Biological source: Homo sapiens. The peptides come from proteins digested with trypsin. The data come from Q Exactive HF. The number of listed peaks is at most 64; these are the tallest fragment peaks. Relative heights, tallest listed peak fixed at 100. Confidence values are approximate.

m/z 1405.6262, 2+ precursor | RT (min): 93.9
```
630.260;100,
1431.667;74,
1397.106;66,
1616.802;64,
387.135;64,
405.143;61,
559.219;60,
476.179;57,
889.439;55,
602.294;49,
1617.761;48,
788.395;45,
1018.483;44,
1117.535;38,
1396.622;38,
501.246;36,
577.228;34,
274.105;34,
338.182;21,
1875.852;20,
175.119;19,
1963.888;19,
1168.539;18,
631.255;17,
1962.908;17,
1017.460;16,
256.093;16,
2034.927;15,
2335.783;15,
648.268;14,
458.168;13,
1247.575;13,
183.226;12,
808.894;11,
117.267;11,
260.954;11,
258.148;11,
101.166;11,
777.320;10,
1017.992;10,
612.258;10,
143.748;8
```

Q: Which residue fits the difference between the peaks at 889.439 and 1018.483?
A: The residue mass of glutamate (E) is 129.043, which matches the gap of 129.044.

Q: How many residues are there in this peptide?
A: Peptide length = 27 residues.

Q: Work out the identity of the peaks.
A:
| m/z | ion |
|---|---|
| 175.119 | y1 |
| 338.182 | y2 |
| 501.246 | y3 |
| 602.294 | y4 |
| 788.395 | y6 |
| 889.439 | y7 |
| 1018.483 | y8 |
| 1117.535 | y9 |
| 1431.667 | y12 |
| 1616.802 | y14 |
| 808.894 | y14++ |
| 1875.852 | y17 |
| 1962.908 | y18 |
| 1017.460 | y19++ |
| 274.105 | b3 |
| 405.143 | b4 |
| 476.179 | b5 |
| 577.228 | b6 |
| 648.268 | b7 |
| 777.320 | b8 |
| 256.093 | b3-H2O |
| 387.135 | b4-H2O |
| 458.168 | b5-H2O |
| 559.219 | b6-H2O |
| 630.260 | b7-H2O |
| 1396.622 | precursor-H2O++ |
| 1397.106 | precursor-NH3++ |

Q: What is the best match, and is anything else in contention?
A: [Acetyl]-SGSMATAEASGSDGKGQEVETSVTYYR
Est. probability: 99%